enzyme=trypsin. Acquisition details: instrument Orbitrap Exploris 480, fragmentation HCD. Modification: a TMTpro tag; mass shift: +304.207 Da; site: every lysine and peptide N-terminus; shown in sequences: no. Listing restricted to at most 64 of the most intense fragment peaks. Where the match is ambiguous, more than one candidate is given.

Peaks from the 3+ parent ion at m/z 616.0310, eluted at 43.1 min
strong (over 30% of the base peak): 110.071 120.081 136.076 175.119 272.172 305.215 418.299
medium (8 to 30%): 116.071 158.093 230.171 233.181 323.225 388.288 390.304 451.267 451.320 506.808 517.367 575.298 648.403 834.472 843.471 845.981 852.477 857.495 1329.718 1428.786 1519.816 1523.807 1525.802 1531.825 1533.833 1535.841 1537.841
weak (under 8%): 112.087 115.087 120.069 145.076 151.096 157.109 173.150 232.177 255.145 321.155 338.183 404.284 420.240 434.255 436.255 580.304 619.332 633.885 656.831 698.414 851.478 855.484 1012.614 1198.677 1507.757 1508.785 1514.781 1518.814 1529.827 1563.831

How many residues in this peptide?
Its length is 10 residues.

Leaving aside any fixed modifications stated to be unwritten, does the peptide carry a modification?
Nope.

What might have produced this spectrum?
LVMADKELYR (0.99)

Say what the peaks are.
y1 175.119, y2 338.183, y3 451.267, y4 580.304, y5 1012.614, y5²⁺ 506.808, y7 1198.677, y8 1329.718, y9 1428.786, b1 418.299, b2 517.367, b3 648.403, b5 834.472, b6²⁺ 633.885, b7²⁺ 698.414, y1-H2O 157.109, y1-NH3 158.093, y2-NH3 321.155, a1 390.304, imm. R-NH3 112.087, imm. Y 136.076, intact tag 305.215

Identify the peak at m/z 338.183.
m/z 338.183: y2, the last 2 residues (YR), charge 1+.

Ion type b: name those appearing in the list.
b1, b2, b3, b5, b6 and b7.

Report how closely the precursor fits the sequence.
Since the calculated m/z is 616.0299, the error works out to +1.8 ppm.